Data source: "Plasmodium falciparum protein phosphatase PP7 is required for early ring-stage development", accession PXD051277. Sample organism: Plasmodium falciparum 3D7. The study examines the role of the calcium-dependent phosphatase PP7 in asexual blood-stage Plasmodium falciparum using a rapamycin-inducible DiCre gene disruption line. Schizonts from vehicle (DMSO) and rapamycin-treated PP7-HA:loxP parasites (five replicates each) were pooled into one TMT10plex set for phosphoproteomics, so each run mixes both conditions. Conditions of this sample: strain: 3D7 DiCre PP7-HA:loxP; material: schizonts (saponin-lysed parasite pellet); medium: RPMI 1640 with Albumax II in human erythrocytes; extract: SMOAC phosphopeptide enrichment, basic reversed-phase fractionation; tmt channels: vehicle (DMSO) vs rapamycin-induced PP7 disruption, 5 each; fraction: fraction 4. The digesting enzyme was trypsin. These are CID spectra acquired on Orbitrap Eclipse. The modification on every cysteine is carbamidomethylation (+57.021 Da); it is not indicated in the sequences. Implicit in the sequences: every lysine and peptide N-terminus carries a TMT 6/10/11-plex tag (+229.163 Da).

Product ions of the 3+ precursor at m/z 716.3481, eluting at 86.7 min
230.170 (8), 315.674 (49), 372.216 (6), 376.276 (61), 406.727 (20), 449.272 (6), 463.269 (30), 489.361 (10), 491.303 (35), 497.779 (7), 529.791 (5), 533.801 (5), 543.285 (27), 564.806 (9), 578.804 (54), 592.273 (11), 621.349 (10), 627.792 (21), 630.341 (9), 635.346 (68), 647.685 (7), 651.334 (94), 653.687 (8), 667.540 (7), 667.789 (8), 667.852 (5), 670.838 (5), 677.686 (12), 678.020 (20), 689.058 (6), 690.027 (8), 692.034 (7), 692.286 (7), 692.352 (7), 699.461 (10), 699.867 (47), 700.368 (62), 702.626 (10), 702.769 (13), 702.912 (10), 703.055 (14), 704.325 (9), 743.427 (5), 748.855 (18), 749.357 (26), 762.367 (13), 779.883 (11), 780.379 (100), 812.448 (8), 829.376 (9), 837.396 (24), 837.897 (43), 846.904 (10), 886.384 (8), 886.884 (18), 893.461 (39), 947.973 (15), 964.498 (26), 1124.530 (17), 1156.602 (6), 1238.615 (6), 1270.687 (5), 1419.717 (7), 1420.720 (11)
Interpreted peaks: 376.276 -> y1 +K | 491.303 -> y2 +D | 651.334 -> y3 +C | 780.379 -> y4 +E | 893.461 -> y5 +L | 964.498 -> y6 +A | 1124.530 -> y7 +C | 630.341 -> b3 +RED | 315.674 -> b3 2+ | 743.427 -> b4 +I | 372.216 -> b4 2+ | 592.273 -> b7 2+ +S[Phospho]LC | 627.792 -> b8 2+ +A | 748.855 -> b10 2+ +LE | 886.384 -> b12 2+ +CD | 762.367 -> y4-H2O | 1419.717 -> y10-H3PO4 | 812.448 -> b5-H3PO4 | 406.727 -> b5-H3PO4 2+ | 463.269 -> b6-H3PO4 2+ | 543.285 -> b7-H3PO4 2+ | 1156.602 -> b8-H3PO4 | 578.804 -> b8-H3PO4 2+ | 635.346 -> b9-H3PO4 2+ | 699.867 -> b10-H3PO4 2+ | 779.883 -> b11-H3PO4 2+ | 837.396 -> b12-H3PO4 2+ | 230.170 -> tag ion | 700.368 -> b10-H3PO4 2+ M+1 | 749.357 -> b10 2+ M+1 | 837.897 -> b12-H3PO4 2+ M+1 | 1420.720 -> y10-H3PO4 M+1
What it could be:
* REDIS[Phospho]LCALECDK 99%
Monoisotopic mass: 2146.0205 Da | Precursor mass error: +0.9 ppm | Share of listed intensity explained: 77% | Bond coverage: 9 of 12 | Observed mass: 2146.022 Da